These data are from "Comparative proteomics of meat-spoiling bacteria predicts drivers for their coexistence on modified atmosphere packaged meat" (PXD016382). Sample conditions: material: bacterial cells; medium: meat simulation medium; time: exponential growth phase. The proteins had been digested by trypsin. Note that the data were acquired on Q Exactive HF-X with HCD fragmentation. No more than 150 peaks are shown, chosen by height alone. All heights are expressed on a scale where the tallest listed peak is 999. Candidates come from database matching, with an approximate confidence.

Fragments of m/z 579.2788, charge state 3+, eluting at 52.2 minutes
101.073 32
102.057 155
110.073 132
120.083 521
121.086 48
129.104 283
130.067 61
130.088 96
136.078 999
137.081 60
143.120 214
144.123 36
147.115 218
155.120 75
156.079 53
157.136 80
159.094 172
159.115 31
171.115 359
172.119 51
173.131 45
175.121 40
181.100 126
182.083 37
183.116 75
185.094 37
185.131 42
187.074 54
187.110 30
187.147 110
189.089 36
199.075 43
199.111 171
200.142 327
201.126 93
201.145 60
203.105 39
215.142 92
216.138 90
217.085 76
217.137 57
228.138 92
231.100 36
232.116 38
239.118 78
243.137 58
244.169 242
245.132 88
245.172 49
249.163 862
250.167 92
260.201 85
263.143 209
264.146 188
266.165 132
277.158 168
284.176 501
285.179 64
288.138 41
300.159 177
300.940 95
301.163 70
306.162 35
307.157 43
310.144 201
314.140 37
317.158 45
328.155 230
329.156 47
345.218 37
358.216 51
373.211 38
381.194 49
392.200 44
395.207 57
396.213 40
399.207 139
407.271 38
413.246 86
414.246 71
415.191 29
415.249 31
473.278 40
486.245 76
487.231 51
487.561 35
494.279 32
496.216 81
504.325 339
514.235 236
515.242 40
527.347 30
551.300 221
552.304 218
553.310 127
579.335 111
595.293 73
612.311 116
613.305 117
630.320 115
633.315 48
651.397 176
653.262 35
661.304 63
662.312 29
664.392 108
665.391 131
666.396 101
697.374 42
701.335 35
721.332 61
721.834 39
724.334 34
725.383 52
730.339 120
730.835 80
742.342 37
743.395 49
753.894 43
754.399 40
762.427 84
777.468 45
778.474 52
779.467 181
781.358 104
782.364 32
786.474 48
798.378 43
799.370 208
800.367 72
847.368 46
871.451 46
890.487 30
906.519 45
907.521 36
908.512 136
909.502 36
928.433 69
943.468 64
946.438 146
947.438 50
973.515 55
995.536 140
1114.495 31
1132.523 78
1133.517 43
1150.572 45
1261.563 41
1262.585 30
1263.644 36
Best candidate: IYPTEWFGEVDN(+0.98)HK, 0.99
Elemental formula: C81H110N18O25 | Mass error: +14.7 ppm | Matched intensity: 51% | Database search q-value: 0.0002 | Precursor neutral mass: 1734.815 Da | Order taken from the database: I1-Y2, P3-T4
Peak labels: 136.078 Y immonium, 249.163 a2, 120.083 F immonium, 284.176 y2, 171.115 PT-CO internal, 129.104 y1-H2O, 514.235 y4, 328.155 PTE internal, 147.115 y1, 799.370 y7, 310.144 PTE-H2O internal, 159.094 W immonium, 199.111 PT internal, 277.158 b2, 102.057 E immonium, 946.438 y8, 399.207 y3, 110.073 H immonium, 266.165 y2-H2O, 181.100 PT-H2O internal, 730.339 y12++, 613.305 y5, 781.358 y7-H2O, 130.088 y1-NH3, 250.167 a2 13C, 730.835 y12++ 13C, 1132.523 y9, 595.293 y5-H2O, 800.367 y7 13C, 928.433 y8-H2O, 285.179 y2 13C, 661.304 PTEWF internal, 721.332 y12-H2O++, 137.081 Y immonium 13C, 187.074 GE internal, 487.231 y12+++, 172.119 PT-CO internal 13C, 947.438 y8 13C, 381.194 y3-H2O, 121.086 F immonium 13C, 329.156 PTE internal 13C, 307.157 y5++, 1133.517 y9 13C, 1261.563 y10, 515.242 y4 13C, 721.834 y12-H2O++ 13C, 203.105 TE-CO internal, 742.342 y6, 231.100 TE internal, 487.561 y12+++ 13C, 724.334 y6-H2O, 782.364 y7-H2O 13C, 662.312 PTEWF internal 13C